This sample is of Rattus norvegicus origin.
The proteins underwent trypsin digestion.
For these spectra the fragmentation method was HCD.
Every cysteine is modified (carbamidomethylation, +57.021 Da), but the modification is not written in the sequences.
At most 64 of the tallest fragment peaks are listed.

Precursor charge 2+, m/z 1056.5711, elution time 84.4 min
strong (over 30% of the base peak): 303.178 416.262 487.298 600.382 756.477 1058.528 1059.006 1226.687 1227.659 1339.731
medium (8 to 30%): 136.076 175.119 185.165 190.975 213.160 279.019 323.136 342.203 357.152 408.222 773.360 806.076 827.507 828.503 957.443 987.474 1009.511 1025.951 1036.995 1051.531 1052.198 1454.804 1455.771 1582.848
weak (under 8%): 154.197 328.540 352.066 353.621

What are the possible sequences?
VIESTQDLGNDLAGVLALQR (0.99)

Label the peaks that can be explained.
1226.687	y12
756.477	y7
600.382	y5
487.298	y4
416.262	y3
303.178	y2
185.165	a2
213.160	b2
773.360	b7
1454.804	y14
828.503	y8 iso1
827.507	y8
175.119	y1
1582.848	y15
342.203	b3

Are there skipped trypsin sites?
No, none.

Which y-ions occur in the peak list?
y1, y2, y3, y4, y5, y7, y8, y12, y14 and y15.

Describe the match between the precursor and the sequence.
Computed m/z 1056.5684, giving +2.6 ppm error.